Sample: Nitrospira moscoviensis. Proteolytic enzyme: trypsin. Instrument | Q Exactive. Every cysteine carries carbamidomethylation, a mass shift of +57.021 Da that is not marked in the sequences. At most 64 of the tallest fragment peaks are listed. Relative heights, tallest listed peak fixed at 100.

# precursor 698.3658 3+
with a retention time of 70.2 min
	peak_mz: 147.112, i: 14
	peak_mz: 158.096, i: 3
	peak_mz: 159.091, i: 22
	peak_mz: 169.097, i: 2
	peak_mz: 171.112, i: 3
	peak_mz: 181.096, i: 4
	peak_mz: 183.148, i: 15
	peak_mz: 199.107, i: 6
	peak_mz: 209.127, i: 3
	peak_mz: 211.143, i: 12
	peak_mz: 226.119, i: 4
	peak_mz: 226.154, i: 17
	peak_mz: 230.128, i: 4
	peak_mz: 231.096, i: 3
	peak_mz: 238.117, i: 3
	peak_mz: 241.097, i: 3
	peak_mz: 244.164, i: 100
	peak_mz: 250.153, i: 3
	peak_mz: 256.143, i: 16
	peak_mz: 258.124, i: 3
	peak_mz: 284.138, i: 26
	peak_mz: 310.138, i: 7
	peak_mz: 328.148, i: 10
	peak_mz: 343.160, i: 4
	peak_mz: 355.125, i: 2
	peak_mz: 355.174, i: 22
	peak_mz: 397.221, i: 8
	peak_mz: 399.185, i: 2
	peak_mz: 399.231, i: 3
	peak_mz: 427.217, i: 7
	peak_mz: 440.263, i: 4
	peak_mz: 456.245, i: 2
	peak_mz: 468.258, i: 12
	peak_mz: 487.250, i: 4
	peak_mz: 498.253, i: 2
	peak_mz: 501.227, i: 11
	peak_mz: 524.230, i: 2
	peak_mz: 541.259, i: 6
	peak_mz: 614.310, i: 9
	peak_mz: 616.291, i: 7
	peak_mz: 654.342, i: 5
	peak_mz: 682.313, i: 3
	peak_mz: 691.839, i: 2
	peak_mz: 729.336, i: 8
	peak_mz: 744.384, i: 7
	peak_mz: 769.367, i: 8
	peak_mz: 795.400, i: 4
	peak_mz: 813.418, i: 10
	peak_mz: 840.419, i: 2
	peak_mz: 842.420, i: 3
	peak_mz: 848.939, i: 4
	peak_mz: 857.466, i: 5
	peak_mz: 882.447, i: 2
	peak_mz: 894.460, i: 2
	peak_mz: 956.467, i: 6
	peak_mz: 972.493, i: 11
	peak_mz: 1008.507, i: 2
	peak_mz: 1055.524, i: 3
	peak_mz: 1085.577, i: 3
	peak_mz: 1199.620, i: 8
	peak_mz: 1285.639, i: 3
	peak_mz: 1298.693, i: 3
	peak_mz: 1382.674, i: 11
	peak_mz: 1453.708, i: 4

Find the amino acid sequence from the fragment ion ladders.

The precursor, m/z 698.3658 with charge state 3+, has neutral mass 2092.076 Da.

y series, read from the C-terminus, beginning at water plus a proton (19.018):
y1 147.112: +128.094 = K
y2 244.164: +97.052 = P
y4 487.250: +243.086 = possibly D + Q, or E + N, or G + W (order not shown)
y5 616.291: +129.041 = E
y6 744.384: +128.093 = K
y7 857.466: +113.082 = L/I
y8 972.493: +115.027 = D
y9 1085.577: +113.084 = L/I
y10 1199.620: +114.043 = N
y11 1298.693: +99.073 = V
From: last y ion; to: whole peptide (MH+); difference: 794.39 = a gap (residues unknown)

b series, reading in from the N-terminus, initial value a proton (1.007):
b2 211.143: +210.136 = possibly L/I + P (order not shown)
b3 397.221: +186.078 = W
b4 468.258: +71.037 = A
b(n) 795.400: +327.142 = a gap (residues unknown)
b(n) 894.460: +99.060 = V
b(n) 1008.507: +114.047 = N

Partial sequence: (210.136 Da)WA(327.142 Da)VNLDLKE(243.086 Da)PK. Leu and Ile weigh the same, so both are written L.

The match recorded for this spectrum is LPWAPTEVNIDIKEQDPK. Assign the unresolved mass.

- LP: calculated 210.137, observed 210.136
- PTE: calculated 327.143, observed 327.142
- QD: calculated 243.086, observed 243.086
The whole peptide comes to 2092.084 Da, against 2092.076 measured.

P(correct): 0.99
Fragment matches:
- y1, 147.112
- y2, 244.164
- y4, 487.250
- y5, 616.291
- y6, 744.384
- y7, 857.466
- y8, 972.493
- y9, 1085.577
- y10, 1199.620
- y11, 1298.693
- y14²⁺, 813.418
- y15²⁺, 848.939
- b2, 211.143
- b3, 397.221
- b4, 468.258
- b7, 795.400
- b8, 894.460
- b9, 1008.507
- y2-H2O, 226.154
- y15-NH3²⁺, 840.419
- a2, 183.148
- a4, 440.263
- internal AP, 169.097
- internal PT-CO, 171.112
- internal PT-H2O, 181.096
- internal PT, 199.107
- internal WA-CO, 230.128
- internal TE, 231.096
- internal PW-CO, 256.143
- internal WA, 258.124
- internal PW, 284.138
- internal PTE-H2O, 310.138
- internal PTE, 328.148
- internal EVN, 343.160
- internal PWA, 355.174
- internal APTE, 399.185
- internal PTEV, 427.217
- internal EVNI, 456.245
- internal KEQD, 501.227
- internal PTEVN, 541.259
- internal PTEVNI, 654.342
- internal PWAPTE, 682.313
- immonium W, 159.091